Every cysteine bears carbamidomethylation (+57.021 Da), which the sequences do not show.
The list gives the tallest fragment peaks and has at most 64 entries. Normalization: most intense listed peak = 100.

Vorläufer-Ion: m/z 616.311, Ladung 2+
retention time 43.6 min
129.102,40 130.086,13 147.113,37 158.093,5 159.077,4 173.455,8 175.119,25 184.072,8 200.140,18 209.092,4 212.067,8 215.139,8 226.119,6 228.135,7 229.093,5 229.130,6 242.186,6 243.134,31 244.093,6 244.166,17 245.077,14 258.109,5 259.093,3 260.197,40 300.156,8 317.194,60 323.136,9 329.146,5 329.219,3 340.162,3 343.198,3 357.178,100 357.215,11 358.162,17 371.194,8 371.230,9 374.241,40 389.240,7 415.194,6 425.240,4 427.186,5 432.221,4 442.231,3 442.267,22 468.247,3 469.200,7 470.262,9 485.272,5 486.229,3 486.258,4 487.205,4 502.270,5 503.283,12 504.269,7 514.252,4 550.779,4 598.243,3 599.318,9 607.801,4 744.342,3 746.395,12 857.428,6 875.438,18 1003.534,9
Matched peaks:
* 147.113 = y1
* 260.197 = y2
* 389.240 = y3
* 504.269 = y4
* 746.395 = y6
* 875.438 = y7
* 1003.534 = y8
* 502.270 = y8^2
* 229.093 = b2
* 486.229 = b4
* 129.102 = y1-H2O
* 130.086 = y1-NH3
* 242.186 = y2-H2O
* 371.230 = y3-H2O
* 486.258 = y4-H2O
* 857.428 = y7-H2O
* 550.779 = y9-NH3^2
* 212.067 = b2-NH3
* 340.162 = b3-NH3
* 469.200 = b4-NH3
* 598.243 = b5-NH3
* 607.801 = precursor-NH3^2
* 358.162 = int(EID)
* 487.205 = int(EEID)
Sequence: NNKEEIDELK (confident)
Chemical formula: C51H86N14O21; Theoretical neutral mass: 1230.6092 Da; Backbone bonds with an ion: 7 of 9; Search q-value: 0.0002; Source protein: Uncharacterized protein (HMPREF0397_1121, D5RD36); Residues: 33-42; Taxon: Fusobacterium nucleatum; Residues the ladder does not order: E5-I6

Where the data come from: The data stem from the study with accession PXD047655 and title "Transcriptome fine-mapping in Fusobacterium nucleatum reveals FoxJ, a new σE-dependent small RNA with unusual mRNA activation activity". Taxon: Fusobacterium nucleatum subsp. nucleatum ATCC 23726. Sample details: strain: ATCC 23726; material: cells; genome: NZ_CP028109.1. Protein cleavage by trypsin. Mass spectrometer Orbitrap Fusion, fragmentation HCD.